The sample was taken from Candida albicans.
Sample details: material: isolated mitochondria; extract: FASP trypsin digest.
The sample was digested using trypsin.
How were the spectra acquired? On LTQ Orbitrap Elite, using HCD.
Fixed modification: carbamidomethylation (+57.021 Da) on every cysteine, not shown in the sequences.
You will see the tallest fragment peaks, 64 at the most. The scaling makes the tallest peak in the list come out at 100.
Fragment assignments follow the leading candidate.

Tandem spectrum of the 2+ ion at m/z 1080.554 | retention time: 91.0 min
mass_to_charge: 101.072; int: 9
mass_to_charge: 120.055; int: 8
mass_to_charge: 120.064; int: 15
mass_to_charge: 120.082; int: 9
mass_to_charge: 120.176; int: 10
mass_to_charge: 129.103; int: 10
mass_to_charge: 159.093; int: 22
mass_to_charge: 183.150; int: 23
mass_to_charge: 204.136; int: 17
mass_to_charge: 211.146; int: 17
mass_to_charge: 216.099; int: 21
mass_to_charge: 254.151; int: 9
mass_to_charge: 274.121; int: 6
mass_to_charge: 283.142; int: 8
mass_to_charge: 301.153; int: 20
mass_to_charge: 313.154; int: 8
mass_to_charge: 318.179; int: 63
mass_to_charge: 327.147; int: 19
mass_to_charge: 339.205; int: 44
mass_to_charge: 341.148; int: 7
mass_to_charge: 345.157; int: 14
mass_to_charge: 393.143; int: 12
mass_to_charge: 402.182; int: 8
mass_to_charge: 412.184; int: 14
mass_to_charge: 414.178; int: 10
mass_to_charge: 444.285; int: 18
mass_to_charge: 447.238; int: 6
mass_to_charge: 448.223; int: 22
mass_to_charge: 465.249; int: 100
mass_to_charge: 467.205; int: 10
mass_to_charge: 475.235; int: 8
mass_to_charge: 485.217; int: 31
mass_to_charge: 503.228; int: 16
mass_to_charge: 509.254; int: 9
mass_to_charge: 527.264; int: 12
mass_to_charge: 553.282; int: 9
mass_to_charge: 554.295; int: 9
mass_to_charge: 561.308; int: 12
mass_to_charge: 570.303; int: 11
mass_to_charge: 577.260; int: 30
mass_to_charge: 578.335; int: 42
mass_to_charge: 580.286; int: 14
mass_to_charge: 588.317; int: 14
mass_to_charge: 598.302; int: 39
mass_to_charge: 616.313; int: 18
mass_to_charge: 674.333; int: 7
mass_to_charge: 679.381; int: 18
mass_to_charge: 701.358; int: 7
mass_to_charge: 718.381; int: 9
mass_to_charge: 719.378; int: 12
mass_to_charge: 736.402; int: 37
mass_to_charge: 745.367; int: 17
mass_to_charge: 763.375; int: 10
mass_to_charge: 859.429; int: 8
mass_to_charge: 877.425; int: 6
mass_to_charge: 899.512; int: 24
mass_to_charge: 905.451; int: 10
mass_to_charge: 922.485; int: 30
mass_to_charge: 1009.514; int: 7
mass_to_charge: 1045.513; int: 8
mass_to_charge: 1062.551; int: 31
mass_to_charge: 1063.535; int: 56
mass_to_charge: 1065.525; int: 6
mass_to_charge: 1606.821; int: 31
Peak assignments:
444.285  y4
899.512  y9
1062.551  y10
1606.821  y16
216.099  b2
313.154  b3
554.295  b5
129.103  y1-H2O
859.429  y17-NH3(2+)
101.072  imm. Q
Candidate: SQPIQPGTTSTYPGLGMPISK (90%)
PTMs: none | Bonds covered: 6 of 20 | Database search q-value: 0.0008 | Protein: Type II HSP40 co-chaperone (SIS1, Q59V92) | Stretches of unproven order: S1-Q2, I4-Q5, P6-T11, P13-M17, P18-K21